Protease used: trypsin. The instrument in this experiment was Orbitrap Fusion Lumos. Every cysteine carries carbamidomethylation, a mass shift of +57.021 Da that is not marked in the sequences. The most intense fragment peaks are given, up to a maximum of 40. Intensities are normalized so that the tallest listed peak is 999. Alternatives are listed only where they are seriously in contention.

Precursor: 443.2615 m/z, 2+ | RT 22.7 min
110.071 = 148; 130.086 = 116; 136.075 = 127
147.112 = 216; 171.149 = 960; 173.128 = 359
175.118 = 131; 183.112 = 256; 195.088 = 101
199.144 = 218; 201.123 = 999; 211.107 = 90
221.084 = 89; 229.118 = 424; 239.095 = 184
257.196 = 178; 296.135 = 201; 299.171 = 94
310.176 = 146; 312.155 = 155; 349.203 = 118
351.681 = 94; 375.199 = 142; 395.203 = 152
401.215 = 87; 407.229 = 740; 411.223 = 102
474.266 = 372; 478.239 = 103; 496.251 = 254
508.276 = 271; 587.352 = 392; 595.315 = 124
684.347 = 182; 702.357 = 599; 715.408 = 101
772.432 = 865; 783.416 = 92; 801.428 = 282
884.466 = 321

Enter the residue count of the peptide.
Length: 8 residues.

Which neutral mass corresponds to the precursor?
884.508 Da, which is the difference m/z − 1.00728 multiplied by 2.

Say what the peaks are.
175.12,y1
299.17,b3
349.20,y6-18^2
375.20,y3
474.27,y4
587.35,y5
715.41,y6
772.43,y7

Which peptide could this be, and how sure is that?
- IGQLVAER: 99%

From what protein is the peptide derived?
D-lactate dehydrogenase (fdh, A0A0Y9ZAT8), residues 217 to 224 (shared; other genes: 6).